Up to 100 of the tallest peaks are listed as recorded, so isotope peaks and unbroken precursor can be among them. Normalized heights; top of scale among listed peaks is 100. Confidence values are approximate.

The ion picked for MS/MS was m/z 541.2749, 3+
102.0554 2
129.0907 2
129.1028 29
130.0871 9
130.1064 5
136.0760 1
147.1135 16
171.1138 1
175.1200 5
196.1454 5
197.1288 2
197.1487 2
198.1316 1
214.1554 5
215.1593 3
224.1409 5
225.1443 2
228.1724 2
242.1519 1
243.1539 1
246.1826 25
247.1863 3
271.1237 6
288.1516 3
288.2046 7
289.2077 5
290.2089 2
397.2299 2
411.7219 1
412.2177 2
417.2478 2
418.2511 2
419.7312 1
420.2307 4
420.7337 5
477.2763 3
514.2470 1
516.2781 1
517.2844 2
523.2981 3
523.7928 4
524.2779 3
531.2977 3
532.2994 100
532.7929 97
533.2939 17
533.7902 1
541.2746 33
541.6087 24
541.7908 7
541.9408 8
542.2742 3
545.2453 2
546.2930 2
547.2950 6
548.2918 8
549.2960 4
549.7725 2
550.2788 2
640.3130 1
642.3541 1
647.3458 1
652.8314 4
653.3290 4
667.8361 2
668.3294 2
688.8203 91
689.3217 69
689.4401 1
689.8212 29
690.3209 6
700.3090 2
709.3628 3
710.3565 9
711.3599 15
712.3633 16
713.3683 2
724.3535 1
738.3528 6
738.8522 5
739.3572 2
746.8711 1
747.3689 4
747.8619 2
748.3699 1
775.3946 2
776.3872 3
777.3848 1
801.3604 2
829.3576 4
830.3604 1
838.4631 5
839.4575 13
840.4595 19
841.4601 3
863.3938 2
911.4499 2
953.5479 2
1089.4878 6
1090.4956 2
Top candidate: MRPEGEELRYDVK
Conf.: secure
Next best: none in contention
Calculated monoisotopic mass: 1620.7930 Da | Precursor error: +6.1 ppm | Share of listed intensity explained: 47% | Bond coverage: 7 of 12 | Protein match: non-specific serine/threonine protein kinase (SAMN02745219_01301, A0A1M6EVT3) | Protein positions: 223-235 | Measured neutral mass: 1620.803 Da | Stretches of unproven order: M1-R2, P3-E4, G5-E6, L8-R9, Y10-D11
Assignments:
ion	m/z
imm. E	102.0554
y1-H2O	129.1028
y1-NH3	130.0871
y1-H2O iso1	130.1064
imm. Y	136.0760
y1	147.1135
y2-H2O	228.1724
y2	246.1826
y2 iso1	247.1863
b2-NH3	271.1237
b2	288.1516
y6 2+	397.2299
b4	514.2470
y4	524.2779
prec 3+	541.2746
prec 3+ iso1	541.6087
prec 3+ iso2	541.9408
prec 3+ iso3	542.2742
b9 2+	549.7725
b9 2+ iso1	550.2788
y11 2+	667.8361
b11 2+	688.8203
b11 2+ iso1	689.3217
b11 2+ iso2	689.8212
b11 2+ iso3	690.3209
b6	700.3090
b12 2+	738.3528
b12 2+ iso1	738.8522
b12 2+ iso2	739.3572
a7	801.3604
b7	829.3576
b7 iso1	830.3604

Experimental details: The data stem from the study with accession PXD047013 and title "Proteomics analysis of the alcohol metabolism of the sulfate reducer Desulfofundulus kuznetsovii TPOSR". Sample from Desulfofundulus sp. TPOSR. Sample details: strain: TPOSR (DSM 110707); genome: GCF_011393055.1; material: cells; treatment: methanol (20 mM) as electron donor; time: mid-exponential phase. Proteins were subjected to digestion with trypsin. MS/MS on Orbitrap Exploris 480, fragmentation by HCD.